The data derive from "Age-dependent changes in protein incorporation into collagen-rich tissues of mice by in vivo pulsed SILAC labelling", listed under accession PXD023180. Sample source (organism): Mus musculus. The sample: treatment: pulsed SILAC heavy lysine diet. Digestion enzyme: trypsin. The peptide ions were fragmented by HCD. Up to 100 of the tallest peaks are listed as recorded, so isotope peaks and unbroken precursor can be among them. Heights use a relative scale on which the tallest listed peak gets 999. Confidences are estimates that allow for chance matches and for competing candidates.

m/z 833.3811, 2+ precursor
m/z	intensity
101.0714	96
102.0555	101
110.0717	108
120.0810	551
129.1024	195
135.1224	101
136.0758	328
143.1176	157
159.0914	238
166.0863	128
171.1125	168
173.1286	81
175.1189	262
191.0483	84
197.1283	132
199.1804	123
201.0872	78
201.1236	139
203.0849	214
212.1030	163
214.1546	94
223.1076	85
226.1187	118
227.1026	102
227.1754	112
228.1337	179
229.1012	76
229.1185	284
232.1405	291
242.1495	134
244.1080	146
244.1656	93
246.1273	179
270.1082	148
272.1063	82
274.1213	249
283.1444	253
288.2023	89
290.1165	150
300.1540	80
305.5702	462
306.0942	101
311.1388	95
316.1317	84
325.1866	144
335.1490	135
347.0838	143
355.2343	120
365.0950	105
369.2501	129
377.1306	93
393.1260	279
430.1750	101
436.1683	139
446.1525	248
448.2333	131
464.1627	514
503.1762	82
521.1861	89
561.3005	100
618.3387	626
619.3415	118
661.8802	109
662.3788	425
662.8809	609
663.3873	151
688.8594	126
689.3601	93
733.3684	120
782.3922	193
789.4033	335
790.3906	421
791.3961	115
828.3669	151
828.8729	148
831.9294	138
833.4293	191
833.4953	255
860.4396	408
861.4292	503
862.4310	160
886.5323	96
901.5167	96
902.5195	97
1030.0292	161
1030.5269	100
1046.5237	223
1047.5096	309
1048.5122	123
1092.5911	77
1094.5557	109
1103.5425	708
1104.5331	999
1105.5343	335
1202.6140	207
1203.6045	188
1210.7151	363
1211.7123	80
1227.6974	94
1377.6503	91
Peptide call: SCVCAVGWAGNGLLCGR - 0.90
Modified residues: none; Elemental formula: C69H112N22O20S3; Precursor error: -6.5 ppm; Cleavages seen: 13 of 16; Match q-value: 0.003; Neutral mass: 1664.748 Da
Labelled peaks: 175.1189 = y1, 232.1405 = y2, 335.1490 = y3, 448.2333 = y4, 618.3387 = y6, 789.4033 = y8, 860.4396 = y9, 1046.5237 = y10, 1103.5425 = y11, 1202.6140 = y12, 191.0483 = b2, 290.1165 = b3, 393.1260 = b4, 464.1627 = b5, 272.1063 = b3-H2O, 446.1525 = b5-H2O, 436.1683 = a5, 228.1337 = internal AVG, 274.1213 = internal VCA, 306.0942 = internal CVC, 377.1306 = internal CVCA, 159.0914 = immonium W, 619.3415 = y6 M+1